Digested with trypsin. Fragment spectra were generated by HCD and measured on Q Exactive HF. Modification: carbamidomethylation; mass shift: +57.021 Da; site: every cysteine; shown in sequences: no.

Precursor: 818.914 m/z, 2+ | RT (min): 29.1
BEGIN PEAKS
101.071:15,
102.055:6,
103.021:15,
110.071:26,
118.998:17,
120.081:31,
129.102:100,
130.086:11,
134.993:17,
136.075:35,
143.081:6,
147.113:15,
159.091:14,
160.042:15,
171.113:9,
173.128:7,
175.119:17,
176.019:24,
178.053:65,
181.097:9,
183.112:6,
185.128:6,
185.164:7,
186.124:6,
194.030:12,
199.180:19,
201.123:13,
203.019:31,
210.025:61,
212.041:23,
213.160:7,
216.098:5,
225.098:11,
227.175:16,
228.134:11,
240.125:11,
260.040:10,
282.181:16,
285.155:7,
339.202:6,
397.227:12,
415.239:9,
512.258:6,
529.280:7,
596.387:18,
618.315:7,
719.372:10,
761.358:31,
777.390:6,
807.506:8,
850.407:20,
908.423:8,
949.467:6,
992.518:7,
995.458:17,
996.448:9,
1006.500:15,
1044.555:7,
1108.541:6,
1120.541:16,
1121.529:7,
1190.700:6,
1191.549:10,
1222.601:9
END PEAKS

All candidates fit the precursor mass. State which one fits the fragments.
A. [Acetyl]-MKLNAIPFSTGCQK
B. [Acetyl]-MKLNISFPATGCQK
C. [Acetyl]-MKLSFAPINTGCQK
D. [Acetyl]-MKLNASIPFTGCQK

Answer: B
The number of matched b and y ions is 6 for A, 9 for B, 4 for C and 6 for D.

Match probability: 99%
Fragment annotation:
101.071	imm(Q)
120.081	imm(F)
129.102	y1-H2O+
130.086	y1-NH3+
147.113	y1+
397.227	b3-H2O+
415.239	b3+
512.258	b4-NH3+
529.280	b4+
761.358	y7+
908.423	y8+
995.458	y9+
1044.555	b9+
1108.541	y10+
1222.601	y11+